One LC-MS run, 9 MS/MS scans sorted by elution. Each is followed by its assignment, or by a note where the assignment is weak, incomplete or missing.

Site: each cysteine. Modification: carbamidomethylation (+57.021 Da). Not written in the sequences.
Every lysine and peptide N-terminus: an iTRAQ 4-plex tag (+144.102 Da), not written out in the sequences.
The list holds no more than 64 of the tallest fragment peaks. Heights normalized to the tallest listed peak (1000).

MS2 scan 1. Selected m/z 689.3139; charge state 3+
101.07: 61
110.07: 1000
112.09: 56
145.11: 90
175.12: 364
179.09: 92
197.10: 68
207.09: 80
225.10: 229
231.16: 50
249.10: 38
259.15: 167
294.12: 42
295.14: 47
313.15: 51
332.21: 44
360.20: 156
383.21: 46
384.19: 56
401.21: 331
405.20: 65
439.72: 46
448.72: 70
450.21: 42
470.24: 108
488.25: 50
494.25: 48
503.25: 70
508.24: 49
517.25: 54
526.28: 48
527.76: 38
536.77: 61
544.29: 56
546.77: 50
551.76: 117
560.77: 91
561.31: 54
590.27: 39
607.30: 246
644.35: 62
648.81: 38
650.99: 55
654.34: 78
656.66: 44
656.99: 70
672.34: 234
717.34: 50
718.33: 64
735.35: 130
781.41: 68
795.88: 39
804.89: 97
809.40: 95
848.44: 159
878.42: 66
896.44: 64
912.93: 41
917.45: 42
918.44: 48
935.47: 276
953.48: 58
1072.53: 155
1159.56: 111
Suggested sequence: NTPSQHSHSIQHS[Phospho]PER (99%)
Precursor mass error: -2.4 ppm | Backbone bonds with an ion: 10 of 15 | Source protein: Bcl-2-associated transcription factor 1 (Bclaf1, Q8K019) | Location: 255-270 | Taxon: Mus musculus | Order not fixed by the main ion series: P3-S4, I10-S13, P14-E15
Annotated peaks:
  101.07 Q immonium
  110.07 H immonium
  112.09 R-NH3 immonium
  145.11 intact tag
  175.12 y1
  197.10 int. HS-CO
  207.09 int. HS-H2O
  225.10 int. HS
  231.16 a1
  259.15 b1
  295.14 int. PSQ-H2O
  313.15 int. PSQ
  332.21 a2
  360.20 b2
  383.21 y3-H2O
  384.19 y3-NH3
  401.21 y3
  405.20 b6++
  439.72 b7-H2O++
  448.72 b7++
  450.21 int. PSQH
  470.24 y4-H3PO4
  508.24 b8-H2O++
  517.25 b8++
  526.28 b4-H2O
  536.77 y9-H3PO4++
  544.29 b4
  551.76 b9-H2O++
  560.77 b9++
  607.30 y5-H3PO4
  644.35 a5
  648.81 y11-H3PO4++
  654.34 b5-H2O
  656.66 prec-H3PO4+++
  656.99 prec-H3PO4+++ M+1
  672.34 b5
  735.35 y6-H3PO4
  781.41 a6
  804.89 y14-H3PO4++
  809.40 b6
  848.44 y7-H3PO4
  878.42 b7-H2O
  896.44 b7
  935.47 y8-H3PO4
  1072.53 y9-H3PO4
  1159.56 y10-H3PO4

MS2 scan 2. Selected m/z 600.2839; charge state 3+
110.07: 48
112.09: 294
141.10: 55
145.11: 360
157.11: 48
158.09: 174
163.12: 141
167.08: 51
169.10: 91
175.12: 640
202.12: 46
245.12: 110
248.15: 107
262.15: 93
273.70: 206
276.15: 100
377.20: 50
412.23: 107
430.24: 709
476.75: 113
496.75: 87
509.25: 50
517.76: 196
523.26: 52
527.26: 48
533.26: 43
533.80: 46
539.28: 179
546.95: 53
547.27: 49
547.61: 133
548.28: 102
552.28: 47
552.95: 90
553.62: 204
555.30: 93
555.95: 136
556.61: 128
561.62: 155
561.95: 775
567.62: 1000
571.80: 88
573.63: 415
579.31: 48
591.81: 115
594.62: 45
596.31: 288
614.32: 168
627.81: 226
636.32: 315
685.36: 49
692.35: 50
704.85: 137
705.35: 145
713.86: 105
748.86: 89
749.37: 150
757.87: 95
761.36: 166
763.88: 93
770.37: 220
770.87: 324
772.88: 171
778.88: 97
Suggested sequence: MTSERERAPS[Phospho]PASR (95%)
Precursor mass error: -0.9 ppm | Backbone bonds with an ion: 7 of 13 | Source protein: Serine/arginine repetitive matrix protein 2 (Srrm2, Q8BTI8) | Location: 2372-2385 | Taxon: Mus musculus | Order not fixed by the main ion series: S3-R5, E6-R7, A8-S10, P11-A12
Annotated peaks:
  112.09 R-NH3 immonium
  141.10 int. AP-CO
  145.11 intact tag
  157.11 y1-H2O
  158.09 y1-NH3
  169.10 int. AP
  175.12 y1
  245.12 y2-NH3
  248.15 a1
  262.15 y2
  276.15 b1
  377.20 b2
  412.23 y4-H2O
  430.24 y4
  476.75 y9-H3PO4++
  509.25 b7-NH3++
  517.76 b7++
  567.62 prec-H3PO4+++
  596.31 y6-H3PO4
  636.32 b10-H3PO4++
  749.37 b5
  763.88 b13-H3PO4++

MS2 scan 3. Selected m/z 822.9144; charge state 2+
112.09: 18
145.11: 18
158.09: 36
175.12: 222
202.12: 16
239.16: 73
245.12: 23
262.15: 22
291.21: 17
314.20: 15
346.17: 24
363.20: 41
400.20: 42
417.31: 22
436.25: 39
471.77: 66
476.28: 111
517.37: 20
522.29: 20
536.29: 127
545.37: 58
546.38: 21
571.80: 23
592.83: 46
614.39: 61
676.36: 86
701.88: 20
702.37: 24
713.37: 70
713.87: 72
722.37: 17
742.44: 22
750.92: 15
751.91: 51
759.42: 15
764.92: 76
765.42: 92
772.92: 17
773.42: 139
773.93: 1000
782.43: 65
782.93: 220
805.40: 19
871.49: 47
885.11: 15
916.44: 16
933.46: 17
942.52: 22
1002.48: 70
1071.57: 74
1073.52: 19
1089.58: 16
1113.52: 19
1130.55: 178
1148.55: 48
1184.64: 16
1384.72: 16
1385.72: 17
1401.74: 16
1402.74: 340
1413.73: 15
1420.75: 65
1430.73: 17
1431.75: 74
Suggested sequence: KGAS[Phospho]QEAELTSR (99%)
Precursor mass error: +1.2 ppm | Backbone bonds with an ion: 9 of 11 | Source protein: Multiple PDZ domain protein (Mpdz, Q8VBX6) | Location: 463-474 | Taxon: Mus musculus | Order not fixed by the main ion series: G2-A3, A7-E8
Annotated peaks:
  112.09 R-NH3 immonium
  145.11 intact tag
  158.09 y1-NH3
  175.12 y1
  245.12 y2-NH3
  262.15 y2
  346.17 y3-NH3
  363.20 y3
  417.31 b1
  436.25 b6-H3PO4++
  471.77 b7-H3PO4++
  476.28 y4
  517.37 a3
  536.29 b8-H3PO4++
  545.37 b3
  592.83 b9-H3PO4++
  614.39 b4-H3PO4
  676.36 y6
  742.44 b5-H3PO4
  773.93 prec-H3PO4++
  805.40 y7
  871.49 b6-H3PO4
  916.44 y8-NH3
  933.46 y8
  942.52 b7-H3PO4
  1002.48 y9-H3PO4
  1071.57 b8-H3PO4
  1073.52 y10-H3PO4
  1130.55 y11-H3PO4
  1184.64 b9-H3PO4

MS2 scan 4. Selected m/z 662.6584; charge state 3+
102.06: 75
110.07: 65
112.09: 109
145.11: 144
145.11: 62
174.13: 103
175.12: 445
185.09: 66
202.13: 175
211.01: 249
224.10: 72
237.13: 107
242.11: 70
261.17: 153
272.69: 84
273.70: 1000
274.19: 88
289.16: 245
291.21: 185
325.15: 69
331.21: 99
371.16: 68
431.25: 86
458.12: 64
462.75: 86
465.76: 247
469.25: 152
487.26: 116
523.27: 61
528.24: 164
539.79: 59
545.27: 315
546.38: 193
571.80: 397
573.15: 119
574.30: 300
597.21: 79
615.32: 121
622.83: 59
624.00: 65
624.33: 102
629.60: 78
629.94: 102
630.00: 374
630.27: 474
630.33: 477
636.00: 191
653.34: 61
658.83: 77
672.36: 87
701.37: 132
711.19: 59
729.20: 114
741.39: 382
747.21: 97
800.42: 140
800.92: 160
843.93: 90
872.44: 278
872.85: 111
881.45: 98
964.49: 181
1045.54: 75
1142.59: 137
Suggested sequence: GSPTPSPRPGS[Phospho]PVPGSER (99%)
Precursor mass error: +2.2 ppm | Backbone bonds with an ion: 8 of 17 | Source protein: GAS2-like protein 1 (Gas2l1, Q8JZP9) | Location: 296-313 | Taxon: Mus musculus | Order not fixed by the main ion series: P3-T4, P5-R8, P9-G10, P12-V13, P14-E17
Annotated peaks:
  102.06 E immonium
  112.09 R-NH3 immonium
  145.11 intact tag
  174.13 a1
  175.12 y1
  202.13 b1
  224.10 int. PGS-H2O
  242.11 int. PGS
  261.17 a2
  289.16 b2
  371.16 int. PGSE
  462.75 b8++
  469.25 b4-H2O
  487.26 b4
  528.24 y5-NH3
  539.79 b10++
  545.27 y5
  574.30 b11-H3PO4++
  622.83 b12-H3PO4++
  630.00 prec-H3PO4+++
  630.33 prec-H3PO4+++ M+1
  653.34 b6-H2O
  672.36 b13-H3PO4++
  701.37 y14-H3PO4++
  741.39 y7
  800.42 y16-H3PO4++
  800.92 y16-H3PO4++ M+1
  843.93 y17-H3PO4++
  964.49 y10-H3PO4

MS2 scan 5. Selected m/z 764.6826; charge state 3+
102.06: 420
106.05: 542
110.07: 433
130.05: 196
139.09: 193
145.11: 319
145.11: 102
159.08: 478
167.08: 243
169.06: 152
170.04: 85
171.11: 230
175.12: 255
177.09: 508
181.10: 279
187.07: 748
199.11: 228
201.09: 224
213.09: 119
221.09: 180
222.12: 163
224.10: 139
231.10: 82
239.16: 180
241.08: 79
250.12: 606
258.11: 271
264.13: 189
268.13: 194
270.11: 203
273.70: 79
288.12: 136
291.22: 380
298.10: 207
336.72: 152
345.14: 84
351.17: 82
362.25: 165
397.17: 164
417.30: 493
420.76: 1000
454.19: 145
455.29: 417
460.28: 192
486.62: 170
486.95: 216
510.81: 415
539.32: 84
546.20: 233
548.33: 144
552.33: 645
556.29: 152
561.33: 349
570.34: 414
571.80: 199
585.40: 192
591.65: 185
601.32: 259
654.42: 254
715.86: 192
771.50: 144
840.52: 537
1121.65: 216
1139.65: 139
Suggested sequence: KPASVS[Phospho]PTTPTS[Phospho]PTEGEAS (75%) / KPASVS[Phospho]PTTPT[Phospho]SPTEGEAS (10%)
The doubt is over which residue is modified.
Source protein: Cytoplasmic dynein 1 light intermediate chain 1 (Dync1li1, Q8R1Q8) | Location: 505-523 | Taxon: Mus musculus
Annotated peaks (first sequence):
  102.06 E immonium
  106.05 y1
  145.11 intact tag
  159.08 y2-H2O
  177.09 y2
  258.11 int. GEA
  288.12 y3-H2O
  336.72 b4++
  345.14 y4-H2O
  417.30 b1
  420.76 b6-H3PO4++
  570.34 b9-H3PO4++
  585.40 b3
  654.42 b4-H2O
  771.50 b5
  840.52 b6-H3PO4

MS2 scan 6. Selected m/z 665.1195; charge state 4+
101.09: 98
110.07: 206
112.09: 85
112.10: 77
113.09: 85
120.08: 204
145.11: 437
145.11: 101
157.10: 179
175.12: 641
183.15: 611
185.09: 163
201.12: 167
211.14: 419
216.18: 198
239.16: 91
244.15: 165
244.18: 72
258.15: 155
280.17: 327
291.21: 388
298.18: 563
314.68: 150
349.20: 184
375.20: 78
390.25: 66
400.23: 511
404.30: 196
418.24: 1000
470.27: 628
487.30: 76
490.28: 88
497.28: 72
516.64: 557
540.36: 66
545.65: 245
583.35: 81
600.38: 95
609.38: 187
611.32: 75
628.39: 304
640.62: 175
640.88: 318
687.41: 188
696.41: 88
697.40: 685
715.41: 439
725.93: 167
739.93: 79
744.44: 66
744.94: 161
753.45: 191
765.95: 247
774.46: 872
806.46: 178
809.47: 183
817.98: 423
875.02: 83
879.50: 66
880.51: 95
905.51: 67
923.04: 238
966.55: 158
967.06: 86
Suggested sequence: VSSPLSPLSPGIKS[Phospho]PTIPRAER (98%)
Precursor mass error: -2.6 ppm | Backbone bonds with an ion: 8 of 21 | Source protein: CTTNBP2 N-terminal-like protein (Cttnbp2nl, Q99LJ0) | Location: 554-575 | Taxon: Mus musculus | Order not fixed by the main ion series: P4-L5, P7-S14, P15-I17, P18-R19, A20-E21
Annotated peaks:
  112.09 R-NH3 immonium
  145.11 intact tag
  157.10 int. SP-CO
  175.12 y1
  183.15 int. PL-CO
  185.09 int. SP
  201.12 int. LS
  211.14 int. PL
  216.18 a1
  244.18 b1
  280.17 int. SPL-H2O
  298.18 int. SPL
  314.68 y5++
  375.20 y3
  390.25 a3
  400.23 b3-H2O
  418.24 b3
  470.27 y8++
  497.28 b4-H2O
  540.36 int. PGIK
  600.38 a5
  611.32 y5-NH3
  628.39 b5
  640.88 y10-H3PO4++
  687.41 a6
  697.40 b6-H2O
  715.41 b6
  725.93 y12-H3PO4++
  774.46 y13-H3PO4++
  817.98 y14-H3PO4++
  923.04 y16-H3PO4++

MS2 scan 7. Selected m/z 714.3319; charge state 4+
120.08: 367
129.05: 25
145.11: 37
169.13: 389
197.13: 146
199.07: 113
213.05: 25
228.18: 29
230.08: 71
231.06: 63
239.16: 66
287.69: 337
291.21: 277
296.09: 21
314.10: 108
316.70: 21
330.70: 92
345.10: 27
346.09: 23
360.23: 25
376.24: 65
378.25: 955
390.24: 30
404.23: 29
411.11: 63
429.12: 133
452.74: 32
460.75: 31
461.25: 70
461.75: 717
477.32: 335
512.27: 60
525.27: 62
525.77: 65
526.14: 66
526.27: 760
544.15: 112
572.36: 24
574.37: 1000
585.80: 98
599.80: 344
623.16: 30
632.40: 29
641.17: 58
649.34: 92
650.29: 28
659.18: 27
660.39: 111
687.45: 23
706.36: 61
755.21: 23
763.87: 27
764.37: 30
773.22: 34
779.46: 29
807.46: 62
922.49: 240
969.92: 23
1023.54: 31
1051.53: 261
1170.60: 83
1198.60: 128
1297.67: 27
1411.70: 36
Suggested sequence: KGGEFDEFVNDDT[Phospho]DDDLPVSK (99%)
Precursor mass error: +0.9 ppm | Backbone bonds with an ion: 13 of 20 | Source protein: RNA polymerase-associated protein CTR9 homolog (Ctr9, Q62018) | Location: 913-933 | Taxon: Mus musculus | Order not fixed by the main ion series: K1-E4, D12-D16
Annotated peaks:
  120.08 F immonium
  145.11 intact tag
  169.13 int. PV-CO
  197.13 int. PV
  230.08 int. ND
  231.06 int. DD
  239.16 y3++
  287.69 y4++
  291.21 y1
  330.70 b4++
  345.10 int. NDD
  346.09 int. DDD
  360.23 y2-H2O
  378.25 y2
  404.23 b5++
  452.74 b6-H2O++
  461.75 b6++
  477.32 y3
  526.27 b7++
  574.37 y4
  599.80 b8++
  632.40 a4
  649.34 b9++
  660.39 b4
  687.45 y5
  706.36 b10++
  763.87 b11++
  764.37 b11++ M+1
  779.46 a5
  807.46 b5
  922.49 b6
  1051.53 b7
  1170.60 a8
  1198.60 b8
  1297.67 b9
  1411.70 b10

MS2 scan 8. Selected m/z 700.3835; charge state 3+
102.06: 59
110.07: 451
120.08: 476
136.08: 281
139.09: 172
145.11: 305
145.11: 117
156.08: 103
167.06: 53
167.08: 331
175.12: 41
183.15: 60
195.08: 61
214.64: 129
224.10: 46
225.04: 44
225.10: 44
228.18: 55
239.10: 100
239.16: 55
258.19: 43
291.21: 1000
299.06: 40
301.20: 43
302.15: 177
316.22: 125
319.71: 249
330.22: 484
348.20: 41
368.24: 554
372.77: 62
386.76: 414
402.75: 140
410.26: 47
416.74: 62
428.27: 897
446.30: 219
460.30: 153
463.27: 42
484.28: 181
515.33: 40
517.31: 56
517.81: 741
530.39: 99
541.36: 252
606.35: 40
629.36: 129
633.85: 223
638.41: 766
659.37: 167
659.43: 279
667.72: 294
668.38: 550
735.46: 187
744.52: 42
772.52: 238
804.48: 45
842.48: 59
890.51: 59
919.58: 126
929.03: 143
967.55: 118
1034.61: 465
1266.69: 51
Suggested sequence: LKELFDYS[Phospho]PPLHK (99%)
Precursor mass error: +2.7 ppm | Backbone bonds with an ion: 11 of 12 | Source protein: Bcl-2-associated transcription factor 1 (Bclaf1, Q8K019) | Location: 503-515 | Taxon: Mus musculus | Order not fixed by the main ion series: Y7-S8
Annotated peaks:
  102.06 E immonium
  110.07 H immonium
  120.08 F immonium
  136.08 Y immonium
  145.11 intact tag
  214.64 y2++
  258.19 b1
  291.21 y1
  319.71 y4++
  330.22 b3++
  348.20 int. PLH
  368.24 y5++
  386.76 b4++
  402.75 y6-H3PO4++
  410.26 y2-H2O
  428.27 y2
  460.30 b5++
  484.28 y7-H3PO4++
  515.33 int. KEL
  517.81 b6++
  530.39 b2
  541.36 y3
  633.85 b8-H3PO4++
  638.41 y4
  659.43 b3
  667.72 prec-H3PO4+++
  735.46 y5
  744.52 a4
  772.52 b4
  804.48 y6-H3PO4
  919.58 b5
  967.55 y7-H3PO4
  1034.61 b6
  1266.69 b8-H3PO4

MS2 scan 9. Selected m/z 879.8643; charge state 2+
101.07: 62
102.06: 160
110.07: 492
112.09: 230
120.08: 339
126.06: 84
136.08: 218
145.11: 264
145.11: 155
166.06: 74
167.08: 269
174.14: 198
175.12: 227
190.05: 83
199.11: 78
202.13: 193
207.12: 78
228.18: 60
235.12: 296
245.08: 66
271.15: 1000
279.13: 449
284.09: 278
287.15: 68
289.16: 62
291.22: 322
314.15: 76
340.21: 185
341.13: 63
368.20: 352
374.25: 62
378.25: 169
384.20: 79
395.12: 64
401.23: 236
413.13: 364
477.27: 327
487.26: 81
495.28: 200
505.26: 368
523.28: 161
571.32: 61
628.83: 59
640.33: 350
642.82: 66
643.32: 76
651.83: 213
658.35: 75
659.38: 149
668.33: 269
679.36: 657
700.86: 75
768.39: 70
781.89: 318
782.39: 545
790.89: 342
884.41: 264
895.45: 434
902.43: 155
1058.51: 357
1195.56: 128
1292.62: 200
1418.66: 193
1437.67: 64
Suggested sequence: GS[Phospho]PHYFS[Phospho]PFRPY (99%)
Precursor mass error: +0.8 ppm | Backbone bonds with an ion: 3 of 11 | Source protein: Serine/arginine-rich splicing factor 9 (Srsf9, Q9D0B0) | Location: 211-222 | Taxon: Mus musculus | Order not fixed by the main ion series: S2-S7, P8-R10, P11-Y12
Annotated peaks:
  110.07 H immonium
  112.09 R-NH3 immonium
  120.08 F immonium
  136.08 Y immonium
  145.11 intact tag
  174.14 a1
  202.13 b1
  207.12 int. PH-CO
  235.12 int. PH
  271.15 b2-H3PO4
  279.13 y2
  341.13 a2
  368.20 b3-H3PO4
  401.23 int. PFR
  505.26 b4-H3PO4
  668.33 b5-H3PO4
  679.36 y5
  895.45 y7-H3PO4
  1058.51 y8-H3PO4
  1195.56 y9-H3PO4
  1292.62 y10-H3PO4

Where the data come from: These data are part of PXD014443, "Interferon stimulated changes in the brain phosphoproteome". The sample was taken from Mus musculus. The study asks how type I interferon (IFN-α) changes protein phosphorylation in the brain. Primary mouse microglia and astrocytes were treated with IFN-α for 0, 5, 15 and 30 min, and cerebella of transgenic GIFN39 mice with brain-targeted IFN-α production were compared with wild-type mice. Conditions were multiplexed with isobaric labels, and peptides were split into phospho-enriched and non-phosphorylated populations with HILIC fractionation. Sample details: material: primary astrocytes; extract: singly phosphorylated peptides; fraction: 2. Proteins were digested with trypsin. Acquisition was done on Q Exactive.